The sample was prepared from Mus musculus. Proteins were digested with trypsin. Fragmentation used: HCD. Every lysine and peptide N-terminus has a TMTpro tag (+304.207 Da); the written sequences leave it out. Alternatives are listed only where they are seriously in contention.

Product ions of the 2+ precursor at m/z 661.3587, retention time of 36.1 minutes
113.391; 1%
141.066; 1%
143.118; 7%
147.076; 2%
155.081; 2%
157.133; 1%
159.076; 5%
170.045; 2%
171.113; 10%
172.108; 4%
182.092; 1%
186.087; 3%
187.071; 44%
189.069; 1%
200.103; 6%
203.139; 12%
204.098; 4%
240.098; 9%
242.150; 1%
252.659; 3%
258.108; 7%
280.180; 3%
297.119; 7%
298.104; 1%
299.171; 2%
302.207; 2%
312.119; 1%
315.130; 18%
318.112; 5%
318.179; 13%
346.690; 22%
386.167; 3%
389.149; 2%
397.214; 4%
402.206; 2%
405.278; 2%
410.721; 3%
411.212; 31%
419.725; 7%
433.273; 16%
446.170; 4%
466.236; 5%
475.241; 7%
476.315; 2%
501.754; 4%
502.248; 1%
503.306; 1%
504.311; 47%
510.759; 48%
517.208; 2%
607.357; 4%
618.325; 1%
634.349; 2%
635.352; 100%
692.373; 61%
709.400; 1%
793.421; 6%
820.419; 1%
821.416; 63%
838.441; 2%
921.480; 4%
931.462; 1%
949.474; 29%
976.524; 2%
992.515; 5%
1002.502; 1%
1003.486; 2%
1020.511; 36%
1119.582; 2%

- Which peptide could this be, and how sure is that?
  QAMGEQAVAL, 0.99

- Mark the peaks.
  b3 = 635.352, b5 = 821.416, b4 = 692.373, b2 = 504.311, internal GE = 187.071, b7 = 1020.511, b6 = 949.474, internal GEQ = 315.130, b1 = 433.273, y2 = 203.139, internal AV = 171.113, internal EQ-H2O = 240.098, internal AV-CO = 143.118, internal EQ = 258.108, internal GEQ-H2O = 297.119, internal QA = 200.103, a5 = 793.421, internal MGE = 318.112, a7 = 992.515, internal GE-CO = 159.076, internal QA-CO = 172.108, internal MGEQ = 446.170, a3 = 607.357, a6 = 921.480, internal GEQA = 386.167, internal QAV = 299.171, b7-NH3 = 1003.486, b8 = 1119.582, internal AMGE = 389.149, a2 = 476.315, a1 = 405.278, y3 = 302.207, internal AVA = 242.150, internal MG = 189.069, b3-NH3 = 618.325, b7-H2O = 1002.502, b6-H2O = 931.462